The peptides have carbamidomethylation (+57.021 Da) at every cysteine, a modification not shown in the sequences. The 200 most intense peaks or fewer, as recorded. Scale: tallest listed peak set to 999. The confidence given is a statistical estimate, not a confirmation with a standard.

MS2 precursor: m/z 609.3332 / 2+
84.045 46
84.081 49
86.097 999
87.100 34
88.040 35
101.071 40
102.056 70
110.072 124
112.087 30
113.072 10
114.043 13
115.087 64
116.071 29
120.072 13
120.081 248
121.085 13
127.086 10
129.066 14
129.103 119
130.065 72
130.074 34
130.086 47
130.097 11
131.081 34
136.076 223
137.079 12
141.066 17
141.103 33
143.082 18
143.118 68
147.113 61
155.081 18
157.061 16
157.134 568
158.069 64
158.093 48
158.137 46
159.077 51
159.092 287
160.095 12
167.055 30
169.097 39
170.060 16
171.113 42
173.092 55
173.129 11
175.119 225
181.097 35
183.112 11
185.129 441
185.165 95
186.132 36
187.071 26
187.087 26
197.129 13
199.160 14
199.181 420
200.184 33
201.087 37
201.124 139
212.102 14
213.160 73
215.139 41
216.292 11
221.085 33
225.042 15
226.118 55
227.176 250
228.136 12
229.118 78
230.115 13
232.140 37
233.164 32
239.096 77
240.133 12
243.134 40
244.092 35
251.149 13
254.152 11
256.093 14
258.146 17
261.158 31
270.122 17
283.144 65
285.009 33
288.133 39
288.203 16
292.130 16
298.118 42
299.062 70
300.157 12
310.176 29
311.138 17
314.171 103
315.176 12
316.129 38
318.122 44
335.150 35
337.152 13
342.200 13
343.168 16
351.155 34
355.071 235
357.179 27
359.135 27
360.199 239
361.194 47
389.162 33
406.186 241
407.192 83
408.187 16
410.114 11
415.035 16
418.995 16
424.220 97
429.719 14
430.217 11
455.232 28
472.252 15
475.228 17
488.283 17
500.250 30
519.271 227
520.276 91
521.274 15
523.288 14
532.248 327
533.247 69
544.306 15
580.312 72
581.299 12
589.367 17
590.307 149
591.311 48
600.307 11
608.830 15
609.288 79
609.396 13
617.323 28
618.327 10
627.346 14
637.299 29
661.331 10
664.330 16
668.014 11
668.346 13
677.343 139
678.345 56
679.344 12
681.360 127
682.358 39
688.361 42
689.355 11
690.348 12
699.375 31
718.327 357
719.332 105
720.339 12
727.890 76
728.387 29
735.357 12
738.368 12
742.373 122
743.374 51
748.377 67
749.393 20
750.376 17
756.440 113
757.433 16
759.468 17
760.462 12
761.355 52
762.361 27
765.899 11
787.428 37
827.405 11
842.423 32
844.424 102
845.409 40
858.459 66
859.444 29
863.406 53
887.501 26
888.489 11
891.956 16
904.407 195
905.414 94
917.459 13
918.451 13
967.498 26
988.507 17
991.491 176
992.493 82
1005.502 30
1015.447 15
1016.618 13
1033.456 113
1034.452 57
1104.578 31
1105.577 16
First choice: ILFYTGVNYK
Estimated confidence: confident, 99%
Mods: none
Precursor error: +2.2 ppm
Bonds covered: 9 of 9
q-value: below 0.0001
Neutral mass: 1216.652 Da
Ion assignments:
147.113	y1
310.176	y2
424.220	y3
523.288	y4
580.312	y5
681.360	y6
844.424	y7
991.491	y8
1104.578	y9
227.176	b2
129.103	y1-H2O
130.086	y1-NH3
664.330	y6-NH3
827.405	y7-NH3
199.181	a2
240.133	int TGV-H2O
258.146	int TGV
84.081	imm K-NH3
86.097	imm L/I
120.081	imm F
136.076	imm Y
87.100	imm L/I 13C
121.085	imm F 13C
137.079	imm Y 13C
200.184	a2 13C
682.358	y6 13C
992.493	y8 13C
1105.577	y9 13C
Probable co-eluting peptide: RIDIEDPQAVAELAER, charge 3, m/z 608.99; its peaks: y1 175.119, y4 488.283, y5 617.323, b5 627.346, y6 688.361, b6 742.373, y7 787.428

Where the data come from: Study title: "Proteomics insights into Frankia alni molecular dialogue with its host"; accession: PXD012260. Organism: Frankia alni ACN14a. Conditions of this sample: strain: ACN14a. Cleaved with trypsin. Instrument of acquisition: Q Exactive.